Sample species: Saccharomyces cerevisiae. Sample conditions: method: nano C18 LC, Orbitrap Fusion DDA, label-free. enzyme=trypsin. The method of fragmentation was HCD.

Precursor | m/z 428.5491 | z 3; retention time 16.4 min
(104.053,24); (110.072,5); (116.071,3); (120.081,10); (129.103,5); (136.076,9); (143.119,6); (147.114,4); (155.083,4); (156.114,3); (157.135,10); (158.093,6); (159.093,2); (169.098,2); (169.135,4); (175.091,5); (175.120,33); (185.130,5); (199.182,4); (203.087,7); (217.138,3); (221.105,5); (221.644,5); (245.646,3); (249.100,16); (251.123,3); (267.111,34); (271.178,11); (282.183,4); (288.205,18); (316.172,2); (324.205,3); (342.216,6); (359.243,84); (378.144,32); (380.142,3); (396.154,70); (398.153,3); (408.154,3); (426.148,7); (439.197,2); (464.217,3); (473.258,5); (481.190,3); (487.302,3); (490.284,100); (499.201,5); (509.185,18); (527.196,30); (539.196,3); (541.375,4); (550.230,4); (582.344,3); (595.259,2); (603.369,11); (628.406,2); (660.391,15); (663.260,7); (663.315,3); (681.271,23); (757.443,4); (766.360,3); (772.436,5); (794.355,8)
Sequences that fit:
* EHEMPGLMAIR - 0.99
Modified residues: none
Explained intensity: 83%
Backbone bonds with an ion: 9 of 10
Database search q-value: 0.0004
From protein: Adenosylhomocysteinase (SAH1, P39954)
Species: Saccharomyces cerevisiae
Precursor neutral mass: 1282.625 Da
Ion assignments: 175.12 -> y1+ +R, 288.21 -> y2+ +I, 359.24 -> y3+ +A, 490.28 -> y4+ +M, 245.65 -> y4++, 603.37 -> y5+ +L, 660.39 -> y6+ +G, 757.44 -> y7+ +P, 267.11 -> b2+ +EH, 396.15 -> b3+ +E, 527.20 -> b4+ +M, 681.27 -> b6+ +PG, 794.36 -> b7+ +L, 158.09 -> y1-NH3+, 271.18 -> y2-NH3+, 342.22 -> y3-NH3+, 473.26 -> y4-NH3+, 249.10 -> b2-H2O+, 378.14 -> b3-H2O+, 509.19 -> b4-H2O+, 663.26 -> b6-H2O+, 499.20 -> a4+, 766.36 -> a7+, 155.08 -> int. PG, 157.14 -> int. AI-CO, 175.09 -> int. MA-CO, 185.13 -> int. AI, 203.09 -> int. MA, 316.17 -> int. LMA, 380.14 -> int. HEM-H2O, 398.15 -> int. HEM, 104.05 -> Imm-M, 110.07 -> Imm-H